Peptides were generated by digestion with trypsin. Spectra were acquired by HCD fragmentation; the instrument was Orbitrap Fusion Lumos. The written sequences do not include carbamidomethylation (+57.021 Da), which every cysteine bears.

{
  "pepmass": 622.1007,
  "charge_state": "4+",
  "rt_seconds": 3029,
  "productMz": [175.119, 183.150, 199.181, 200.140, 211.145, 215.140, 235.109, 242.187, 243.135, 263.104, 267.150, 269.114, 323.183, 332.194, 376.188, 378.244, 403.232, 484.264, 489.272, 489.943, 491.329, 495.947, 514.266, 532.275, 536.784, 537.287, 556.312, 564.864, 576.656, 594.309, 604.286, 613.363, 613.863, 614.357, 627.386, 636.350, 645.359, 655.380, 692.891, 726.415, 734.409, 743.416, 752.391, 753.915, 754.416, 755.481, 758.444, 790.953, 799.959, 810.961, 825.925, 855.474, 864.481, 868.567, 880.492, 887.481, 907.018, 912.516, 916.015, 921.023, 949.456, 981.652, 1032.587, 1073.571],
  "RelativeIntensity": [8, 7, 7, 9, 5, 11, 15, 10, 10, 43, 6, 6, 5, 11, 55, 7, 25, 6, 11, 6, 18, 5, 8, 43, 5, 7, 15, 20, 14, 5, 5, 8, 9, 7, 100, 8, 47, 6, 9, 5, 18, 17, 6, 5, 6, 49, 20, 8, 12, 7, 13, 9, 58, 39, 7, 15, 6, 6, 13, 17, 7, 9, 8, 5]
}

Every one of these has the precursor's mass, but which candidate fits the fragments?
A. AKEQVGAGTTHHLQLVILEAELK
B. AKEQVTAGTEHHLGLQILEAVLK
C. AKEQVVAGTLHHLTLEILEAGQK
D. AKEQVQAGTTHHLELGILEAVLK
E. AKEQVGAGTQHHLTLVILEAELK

Choice C (AKEQVVAGTLHHLTLEILEAGQK).

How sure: 0.99
Matched peaks: b2 at 200.14, internal-TL at 215.14, internal-LE at 243.14, y6 2+ at 323.18, y3 at 332.19, y4 at 403.23, b14 3+ at 495.95, y5-H2O at 514.27, y5 at 532.28, b5 at 556.31, b16 3+ at 576.66, b17 3+ at 614.36, b12 2+ at 636.35, y6 at 645.36, b6 at 655.38, b13 2+ at 692.89, b7 at 726.42, b14-H2O 2+ at 734.41, b14 2+ at 743.42, y7 at 758.44, b15-H2O 2+ at 790.95, b15 2+ at 799.96, b16-H2O 2+ at 855.47, b16 2+ at 864.48, y16 2+ at 880.49, y8 at 887.48, b17-NH3 2+ at 912.52, y17 2+ at 916.02, b17 2+ at 921.02
Probable co-eluting peptide: DFLLKPELLR, charge 2, m/z 622.38; its peaks: y1 at 175.12, b2 at 263.10, b3 at 376.19, b4 at 489.27, y5 at 627.39, y6 at 755.48, y7 at 868.57, y8 at 981.65